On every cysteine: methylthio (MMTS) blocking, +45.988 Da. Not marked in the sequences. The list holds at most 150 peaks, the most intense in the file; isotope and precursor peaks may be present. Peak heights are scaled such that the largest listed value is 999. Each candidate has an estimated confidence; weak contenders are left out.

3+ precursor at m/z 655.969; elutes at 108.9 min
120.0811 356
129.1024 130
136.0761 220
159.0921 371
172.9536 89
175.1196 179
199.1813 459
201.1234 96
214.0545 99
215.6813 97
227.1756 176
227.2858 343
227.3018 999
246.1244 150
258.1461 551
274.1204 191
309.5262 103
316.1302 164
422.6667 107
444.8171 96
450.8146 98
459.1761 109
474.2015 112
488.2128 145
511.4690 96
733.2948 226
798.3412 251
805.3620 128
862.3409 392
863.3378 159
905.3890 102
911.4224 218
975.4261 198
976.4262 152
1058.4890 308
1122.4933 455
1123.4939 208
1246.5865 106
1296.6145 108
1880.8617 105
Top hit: SGLLASWEFLEEHM(+31.99)ER - 85%
PTMs: dioxidation on M14 | Molecular formula: C86H128N22O29S | Matched intensity: 60% | Backbone bonds with an ion: 8 of 15 | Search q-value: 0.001 | Protein match: Acetyl-CoA carboxylase 1 (ACC1, Q38970) | Residues: 1096-1111 | Protein's organism: Arabidopsis thaliana | Measured neutral mass: 1964.885 Da
Peaks accounted for:
* 120.0811 = F immonium
* 159.0921 = W immonium
* 175.1196 = y1
* 199.1813 = internal-LL-CO
* 227.1756 = internal-LL
* 246.1244 = internal-SW-CO
* 258.1461 = b3
* 274.1204 = internal-SW
* 316.1302 = internal-WE
* 422.6667 = y6-H2O++
* 474.2015 = internal-ASWE
* 488.2128 = y7++
* 733.2948 = y5
* 798.3412 = y12++
* 862.3409 = y6
* 863.3378 = y6 isotope
* 911.4224 = y14++
* 975.4261 = y7
* 976.4262 = y7 isotope
* 1122.4933 = y8
* 1123.4939 = y8 isotope

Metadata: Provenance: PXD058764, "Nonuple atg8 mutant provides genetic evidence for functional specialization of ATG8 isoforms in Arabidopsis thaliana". The sample under study is from Arabidopsis thaliana. Conditions of this sample: strain: Col-0; material: seedlings, 7-day-old; extract: streptavidin pull-down of biotinylated proteins, on-bead trypsin digest. The protease here was trypsin. Mass spectrometer Orbitrap Exploris 480, fragmentation HCD.